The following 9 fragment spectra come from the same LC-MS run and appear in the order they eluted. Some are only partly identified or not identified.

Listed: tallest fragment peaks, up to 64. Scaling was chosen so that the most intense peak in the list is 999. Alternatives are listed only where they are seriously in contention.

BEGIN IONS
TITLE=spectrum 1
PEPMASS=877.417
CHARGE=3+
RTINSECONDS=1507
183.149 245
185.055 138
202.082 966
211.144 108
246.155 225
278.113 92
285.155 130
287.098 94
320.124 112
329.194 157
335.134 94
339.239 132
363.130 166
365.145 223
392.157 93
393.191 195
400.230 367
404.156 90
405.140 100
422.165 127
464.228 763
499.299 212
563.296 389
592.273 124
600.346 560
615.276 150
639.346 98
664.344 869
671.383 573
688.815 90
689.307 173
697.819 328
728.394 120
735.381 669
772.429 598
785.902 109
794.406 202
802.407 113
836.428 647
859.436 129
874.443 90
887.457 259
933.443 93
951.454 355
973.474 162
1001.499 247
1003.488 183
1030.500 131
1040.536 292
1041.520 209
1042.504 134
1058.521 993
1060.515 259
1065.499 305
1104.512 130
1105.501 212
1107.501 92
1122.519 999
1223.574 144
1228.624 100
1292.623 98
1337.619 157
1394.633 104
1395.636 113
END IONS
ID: SNYGPIKNEGYNGLGNDTATVAM(+15.99)AR via the M+1 peak
Conf.: 0.99
Competing matches: none
Backbone bonds with an ion: 18 of 24
Protein: Peptidyl-prolyl cis-trans isomerase (rotA, B6EIB9)
Residues: 86-110
Observed mass: 2629.229 Da (M+1 peak)
Matched peaks:
mz,ion
246.155,y2
393.191,y3
464.228,y4
563.296,y5
664.344,y6
735.381,y7
836.428,y8
951.454,y9
1065.499,y10
1122.519,y11
1292.623,y13
202.082,b2
365.145,b3
422.165,b4
874.443,b8
1003.488,b9
1223.574,b11
1337.619,b12
1394.633,b13
697.819,b13 2+
329.194,y3-CH4SO
400.230,y4-CH4SO
499.299,y5-CH4SO
600.346,y6-CH4SO
671.383,y7-CH4SO
772.429,y8-CH4SO
887.457,y9-CH4SO
933.443,y9-H2O
1001.499,y10-CH4SO
1058.521,y11-CH4SO
1104.512,y11-H2O
1105.501,y11-NH3
1228.624,y13-CH4SO
185.055,b2-NH3
404.156,b4-H2O
405.140,b4-NH3
615.276,b6-NH3
1042.504,b10-H2O
688.815,b13-H2O 2+
689.307,b13-NH3 2+
183.149,PI-CO internal
211.144,PI internal
278.113,NY internal
285.155,NGL internal
287.098,GND internal
335.134,NYG internal
339.239,PIK internal
392.157,GYNG internal
639.346,PIKNEG internal
1395.636,b13 isotope

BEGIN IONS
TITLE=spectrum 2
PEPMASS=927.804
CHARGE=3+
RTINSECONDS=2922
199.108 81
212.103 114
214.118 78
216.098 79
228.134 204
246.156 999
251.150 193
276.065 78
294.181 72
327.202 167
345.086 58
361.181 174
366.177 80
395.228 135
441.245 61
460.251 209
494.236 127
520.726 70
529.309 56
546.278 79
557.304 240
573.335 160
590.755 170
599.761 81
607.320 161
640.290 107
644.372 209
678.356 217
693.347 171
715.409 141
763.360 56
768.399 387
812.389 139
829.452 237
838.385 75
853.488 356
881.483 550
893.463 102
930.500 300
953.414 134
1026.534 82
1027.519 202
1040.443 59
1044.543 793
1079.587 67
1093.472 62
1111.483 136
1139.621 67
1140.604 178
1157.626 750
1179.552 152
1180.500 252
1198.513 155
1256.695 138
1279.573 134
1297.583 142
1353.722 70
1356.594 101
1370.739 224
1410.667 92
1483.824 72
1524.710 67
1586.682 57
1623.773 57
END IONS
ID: LHDQLAC(+57.02)DSASVLNVINTNAAIVDAR via the M+1 peak
Conf.: 0.99
Competing matches: none
Backbone bonds with an ion: 23 of 25
Protein: Sulfurtransferase (Rhodanese-like protein) (VSAL_I1421, B6EKT3)
Residues: 148-173
Observed mass: 2780.390 Da (M+1 peak)
Matched peaks:
mz,ion
246.156,y2
361.181,y3
460.251,y4
573.335,y5
644.372,y6
715.409,y7
829.452,y8
930.500,y9
1044.543,y10
1157.626,y11
1256.695,y12
1370.739,y13
1483.824,y14
251.150,b2
366.177,b3
494.236,b4
607.320,b5
678.356,b6
838.385,b7
953.414,b8
1040.443,b9
520.726,b9 2+
1111.483,b10
1198.513,b11
599.761,b11 2+
1297.583,b12
1410.667,b13
1524.710,b14
1623.773,b15
812.389,b15 2+
1026.534,y10-H2O
1027.519,y10-NH3
1139.621,y11-H2O
1140.604,y11-NH3
1353.722,y13-NH3
1093.472,b10-H2O
1180.500,b11-H2O
590.755,b11-H2O 2+
1279.573,b12-H2O
640.290,b12-H2O 2+
214.118,NV internal
216.098,NT internal
228.134,LN internal
276.065,C(+57.02)D internal
327.202,VLN internal
441.245,NVIN internal

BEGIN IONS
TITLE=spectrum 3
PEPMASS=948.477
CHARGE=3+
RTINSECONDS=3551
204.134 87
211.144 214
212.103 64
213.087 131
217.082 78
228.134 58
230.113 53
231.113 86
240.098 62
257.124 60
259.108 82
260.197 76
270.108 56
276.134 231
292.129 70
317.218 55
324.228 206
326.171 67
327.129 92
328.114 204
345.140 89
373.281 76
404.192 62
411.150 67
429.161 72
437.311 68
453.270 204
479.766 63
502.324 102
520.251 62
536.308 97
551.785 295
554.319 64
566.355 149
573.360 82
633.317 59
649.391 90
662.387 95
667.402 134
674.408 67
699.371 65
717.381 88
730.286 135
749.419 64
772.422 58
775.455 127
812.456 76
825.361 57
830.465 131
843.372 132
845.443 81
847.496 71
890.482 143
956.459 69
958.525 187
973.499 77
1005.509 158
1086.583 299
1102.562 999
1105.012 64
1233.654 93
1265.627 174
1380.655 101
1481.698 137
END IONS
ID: IPLLETYQQFQTDYPDDTTAELLK via the M+1 peak
Conf.: 0.98
Competing matches: none
Backbone bonds with an ion: 21 of 23
Protein: Extracellular protein (VSAL_II0252, B6EQM9)
Residues: 56-79
Observed mass: 2842.409 Da (M+1 peak)
Matched peaks:
mz,ion
260.197,y2
373.281,y3
502.324,y4
573.360,y5
674.408,y6
775.455,y7
890.482,y8
1005.509,y9
1102.562,y10
551.785,y10 2+
1265.627,y11
633.317,y11 2+
1380.655,y12
1481.698,y13
211.144,b2
324.228,b3
437.311,b4
566.355,b5
667.402,b6
830.465,b7
958.525,b8
1086.583,b9
1233.654,b10
649.391,b6-H2O
812.456,b7-H2O
212.103,QT-H2O internal
213.087,PD internal
217.082,TD internal
230.113,QT internal
257.124,QQ internal
276.134,QF internal
292.129,YQ internal
327.129,QTD-H2O internal
328.114,PDD internal
345.140,QTD internal
404.192,QQF internal
429.161,PDDT internal
453.270,PLLE internal
554.319,PLLET internal
717.381,PLLETY internal

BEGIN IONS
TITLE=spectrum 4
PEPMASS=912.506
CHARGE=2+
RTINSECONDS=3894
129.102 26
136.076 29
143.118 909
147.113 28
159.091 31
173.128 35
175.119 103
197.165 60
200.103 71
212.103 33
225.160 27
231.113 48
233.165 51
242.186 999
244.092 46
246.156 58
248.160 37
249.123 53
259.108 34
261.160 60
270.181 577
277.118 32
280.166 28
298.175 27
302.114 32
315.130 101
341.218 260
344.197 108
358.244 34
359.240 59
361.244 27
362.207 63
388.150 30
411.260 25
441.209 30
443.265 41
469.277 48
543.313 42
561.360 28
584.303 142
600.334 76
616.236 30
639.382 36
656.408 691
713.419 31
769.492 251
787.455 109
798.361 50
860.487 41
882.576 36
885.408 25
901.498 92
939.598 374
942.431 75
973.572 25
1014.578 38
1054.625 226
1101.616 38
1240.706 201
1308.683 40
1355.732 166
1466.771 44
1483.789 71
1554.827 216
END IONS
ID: (+57.02)-IVAQDWDGIIPSLLAR
Conf.: 0.70
Competing matches: none of these 0.30
Observed mass: 1822.997 Da
Matched peaks:
mz,ion
175.119,y1
246.156,y2
359.240,y3
656.408,y6
769.492,y7
882.576,y8
939.598,y9
1054.625,y10
1240.706,y11
1355.732,y12
1483.789,y13
1554.827,y14
270.181,b2
341.218,b3
469.277,b4
584.303,b5
885.408,b7
942.431,b8
639.382,y6-NH3
1466.771,y13-NH3
143.118,a1
242.186,a2
200.103,AQ internal
244.092,QD internal
280.166,IPS-H2O internal
298.175,IPS internal
302.114,DW internal
315.130,AQD internal
411.260,IIPS internal
159.091,immonium W

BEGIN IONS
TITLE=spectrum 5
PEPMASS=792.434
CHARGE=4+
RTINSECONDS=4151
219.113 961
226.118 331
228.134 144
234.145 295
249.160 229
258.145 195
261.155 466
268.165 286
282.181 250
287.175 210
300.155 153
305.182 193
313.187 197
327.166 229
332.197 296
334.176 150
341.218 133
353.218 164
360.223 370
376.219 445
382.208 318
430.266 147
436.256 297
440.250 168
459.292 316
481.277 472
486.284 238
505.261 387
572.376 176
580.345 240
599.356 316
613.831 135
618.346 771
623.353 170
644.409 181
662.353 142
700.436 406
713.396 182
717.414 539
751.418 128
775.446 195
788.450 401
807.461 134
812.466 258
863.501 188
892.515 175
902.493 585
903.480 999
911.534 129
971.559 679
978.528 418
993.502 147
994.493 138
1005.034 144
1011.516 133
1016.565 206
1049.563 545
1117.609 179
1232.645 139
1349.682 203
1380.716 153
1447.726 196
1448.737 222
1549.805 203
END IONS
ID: SLSGIFPQSFRDLTPIAATIADYGAIVVNK via the M+2 peak
Conf.: 0.90
Competing matches: none
Backbone bonds with an ion: 9 of 29
Protein: Exported protein (VSAL_I2192, B6EIK7)
Residues: 106-135
Observed mass: 3165.707 Da (M+2 peak)
Matched peaks:
mz,ion
261.155,y2
360.223,y3
459.292,y4
572.376,y5
700.436,y7
863.501,y8
978.528,y9
1049.563,y10
1549.805,b14
751.418,y15-NH3 2+
327.166,b4-H2O
440.250,b5-H2O
258.145,LSG internal
282.181,PIA internal
300.155,IAD internal
313.187,VVN internal
341.218,GAIV internal
353.218,PIAA internal

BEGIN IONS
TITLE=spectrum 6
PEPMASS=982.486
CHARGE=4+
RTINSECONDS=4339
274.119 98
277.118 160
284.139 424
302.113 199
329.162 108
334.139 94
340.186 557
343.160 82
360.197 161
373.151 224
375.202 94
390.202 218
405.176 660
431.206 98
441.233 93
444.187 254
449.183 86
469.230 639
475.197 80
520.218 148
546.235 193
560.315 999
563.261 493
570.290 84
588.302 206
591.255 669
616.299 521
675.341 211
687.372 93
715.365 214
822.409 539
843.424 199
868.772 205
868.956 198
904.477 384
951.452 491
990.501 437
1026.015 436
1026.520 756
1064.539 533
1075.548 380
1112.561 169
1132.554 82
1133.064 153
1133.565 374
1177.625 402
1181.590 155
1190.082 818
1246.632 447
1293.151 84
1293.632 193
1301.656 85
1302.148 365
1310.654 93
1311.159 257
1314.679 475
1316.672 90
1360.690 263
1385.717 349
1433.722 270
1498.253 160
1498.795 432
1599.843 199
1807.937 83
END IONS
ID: AAFDWPELEFVQINDVAGDAHTLAHLLEFDSIQGR via the M+2 peak
Conf.: 0.98
Competing matches: none
Backbone bonds with an ion: 24 of 34
Protein: Glyceraldehyde-3-phosphate dehydrogenase (gap, B6EN84)
Residues: 20-54
Observed mass: 3925.915 Da (M+2 peak)
Matched peaks:
mz,ion
360.197,y3
560.315,y5
675.341,y6
822.409,y7
951.452,y8
1064.539,y9
1177.625,y10
1314.679,y11
1385.717,y12
1498.795,y13
1599.843,y14
868.956,y15 2+
1807.937,y16
904.477,y16 2+
990.501,y18 2+
1026.015,y19 2+
1075.548,y20 2+
1133.064,y21 2+
1190.082,y22 2+
1246.632,y23 2+
1310.654,y24 2+
1433.722,y26 2+
1498.253,y27 2+
405.176,b4
591.255,b5
1181.590,y22-NH3 2+
1301.656,y24-H2O 2+
1302.148,y24-NH3 2+
563.261,a5
274.119,DW-CO internal
277.118,EF internal
284.139,WP internal
302.113,DW internal
334.139,AFD internal
340.186,PEL internal
343.160,IND internal
375.202,FVQ internal
390.202,LEF internal
449.183,FDW internal
469.230,PELE internal
520.218,AFDW internal
546.235,FDWP internal
616.299,PELEF internal
715.365,PELEFV internal
1026.520,y19 2+ isotope
1133.565,y21 2+ isotope
1311.159,y24 2+ isotope

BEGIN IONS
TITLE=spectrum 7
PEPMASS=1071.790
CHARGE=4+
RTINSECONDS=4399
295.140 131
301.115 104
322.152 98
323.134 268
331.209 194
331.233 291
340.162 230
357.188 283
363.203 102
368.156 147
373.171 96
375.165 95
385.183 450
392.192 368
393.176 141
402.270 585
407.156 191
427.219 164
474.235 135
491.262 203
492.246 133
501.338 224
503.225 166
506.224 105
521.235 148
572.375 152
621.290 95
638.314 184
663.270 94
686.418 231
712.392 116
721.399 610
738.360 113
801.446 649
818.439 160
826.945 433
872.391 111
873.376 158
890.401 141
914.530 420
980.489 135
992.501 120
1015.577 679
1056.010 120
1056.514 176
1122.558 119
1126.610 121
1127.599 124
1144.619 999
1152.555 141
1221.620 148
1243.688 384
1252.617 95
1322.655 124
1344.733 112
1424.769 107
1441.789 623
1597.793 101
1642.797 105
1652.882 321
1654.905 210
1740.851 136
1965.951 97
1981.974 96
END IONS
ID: NNGVYDQVVAALVDHSWIEFSGVEPNPTVETLDNAVAIAK via the M+2 peak
Conf.: 0.90
Competing matches: none
Backbone bonds with an ion: 19 of 39
Protein: Iron-containing alcohol dehydrogenase (VSAL_I1094, B6EJ51)
Residues: 42-81
Observed mass: 4283.131 Da (M+2 peak)
Matched peaks:
mz,ion
331.233,y3
402.270,y4
501.338,y5
572.375,y6
686.418,y7
801.446,y8
914.530,y9
1015.577,y10
1144.619,y11
1243.688,y12
1344.733,y13
1441.789,y14
721.399,y14 2+
1652.882,y16
826.945,y16 2+
980.489,y27 3+
385.183,b4
663.270,b6
890.401,b8
1981.974,b18
1056.010,b19 2+
1126.610,y11-H2O
1127.599,y11-NH3
1424.769,y14-NH3
712.392,y14-H2O 2+
818.439,y16-NH3 2+
368.156,b4-NH3
872.391,b8-H2O
873.376,b8-NH3
357.188,a4
301.115,DNA internal
373.171,SGVE internal
407.156,YDQ internal
427.219,PTVE internal
506.224,VYDQ internal
638.314,PNPTVE internal
1056.514,b19 2+ isotope

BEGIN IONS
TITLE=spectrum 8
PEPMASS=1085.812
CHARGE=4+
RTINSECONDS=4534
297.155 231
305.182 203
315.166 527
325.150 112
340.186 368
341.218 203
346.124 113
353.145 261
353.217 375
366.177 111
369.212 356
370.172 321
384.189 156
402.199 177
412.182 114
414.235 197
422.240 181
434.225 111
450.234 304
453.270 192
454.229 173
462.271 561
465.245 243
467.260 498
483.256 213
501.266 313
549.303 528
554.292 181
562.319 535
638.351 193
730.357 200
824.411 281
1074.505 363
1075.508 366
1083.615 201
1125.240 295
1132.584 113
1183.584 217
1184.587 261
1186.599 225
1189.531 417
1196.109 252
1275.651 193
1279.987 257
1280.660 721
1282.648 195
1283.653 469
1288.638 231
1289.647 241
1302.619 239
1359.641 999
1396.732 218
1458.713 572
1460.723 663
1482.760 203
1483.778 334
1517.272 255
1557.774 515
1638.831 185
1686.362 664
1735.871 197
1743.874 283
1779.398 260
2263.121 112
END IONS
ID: VSINSPALANPELITELADKFGVQC(+57.02)IVVGIDSYFDKETGK via the M+2 peak
Conf.: 0.70
Competing matches: VSINSPALAN(+0.98)PELITELADKFGVQC(+57.02)IVVGIDSYFDKETGK via the M+1 peak 0.20; none of these 0.10
The extra dalton could be deamidation or an isotope peak.
Protein: Imidazole glycerol phosphate synthase subunit HisF (hisF, B6EJ93)
Residues: 100-139
Observed mass: 4339.219 Da (M+2 peak)
Matched peaks (first sequence):
mz,ion
305.182,y3
434.225,y4
562.319,y5
824.411,y7
1074.505,y9
1189.531,y10
1302.619,y11
1359.641,y12
1458.713,y13
1557.774,y14
1288.638,y23 2+
1686.362,y30 2+
1279.987,y35 3+
414.235,b4
501.266,b5
1186.599,y21-H2O 2+
483.256,b5-H2O
1132.584,b22-NH3 2+
297.155,SIN-H2O internal
315.166,SIN internal
340.186,PEL internal
353.217,PALA internal
369.212,SPAL internal
370.172,NSPA internal
402.199,SINS internal
412.182,ANPE internal
453.270,PELI internal
454.229,NPEL internal
467.260,PALAN internal
1075.508,y9 isotope

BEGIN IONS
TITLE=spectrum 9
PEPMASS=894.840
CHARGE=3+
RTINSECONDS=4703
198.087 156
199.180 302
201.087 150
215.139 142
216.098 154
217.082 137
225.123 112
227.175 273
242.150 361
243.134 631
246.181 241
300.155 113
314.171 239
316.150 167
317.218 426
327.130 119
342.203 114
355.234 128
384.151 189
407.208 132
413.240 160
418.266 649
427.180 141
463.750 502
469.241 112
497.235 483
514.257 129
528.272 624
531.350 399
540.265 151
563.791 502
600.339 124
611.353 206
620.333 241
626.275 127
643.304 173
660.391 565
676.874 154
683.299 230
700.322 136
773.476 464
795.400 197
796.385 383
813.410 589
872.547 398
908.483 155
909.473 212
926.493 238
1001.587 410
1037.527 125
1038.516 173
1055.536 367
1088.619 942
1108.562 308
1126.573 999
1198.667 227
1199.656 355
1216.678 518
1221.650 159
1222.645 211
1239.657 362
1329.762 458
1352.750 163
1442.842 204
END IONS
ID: QGTNIEGLLEAILLQSEVLELTAVK via the M+1 peak
Conf.: 0.99
Competing matches: none
Backbone bonds with an ion: 19 of 24
Protein: Translation initiation factor IF-2 (infB, B6ENE2)
Residues: 538-562
Observed mass: 2681.498 Da (M+1 peak)
Matched peaks:
mz,ion
246.181,y2
317.218,y3
418.266,y4
531.350,y5
660.391,y6
773.476,y7
872.547,y8
1001.587,y9
1088.619,y10
1216.678,y11
1329.762,y12
1442.842,y13
514.257,b5
643.304,b6
700.322,b7
813.410,b8
926.493,b9
1055.536,b10
1126.573,b11
1239.657,b12
1352.750,b13
1198.667,y11-H2O
1199.656,y11-NH3
384.151,b4-NH3
497.235,b5-NH3
626.275,b6-NH3
683.299,b7-NH3
795.400,b8-H2O
796.385,b8-NH3
908.483,b9-H2O
909.473,b9-NH3
1037.527,b10-H2O
1038.516,b10-NH3
1108.562,b11-H2O
1221.650,b12-H2O
198.087,TN-H2O internal
199.180,LL-CO internal
201.087,EA internal
215.139,LT internal
216.098,TN internal
217.082,SE internal
225.123,IE-H2O internal
227.175,LL internal
242.150,LQ internal
243.134,IE internal
300.155,IEG internal
314.171,LEA internal
316.150,SEV internal
342.203,EVL internal
355.234,LLQ internal
413.240,IEGL internal
1222.645,b12-H2O isotope

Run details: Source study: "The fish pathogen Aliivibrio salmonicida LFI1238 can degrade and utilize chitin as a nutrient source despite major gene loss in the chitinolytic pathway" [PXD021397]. Organism: Aliivibrio salmonicida LFI1238. Conditions of this sample: strain: LFI1238; medium: minimal medium with 1% beta-chitin as sole carbon source; time: mid-exponential phase. Protease: trypsin. Peptides were fragmented with HCD and the spectra were recorded on Q Exactive.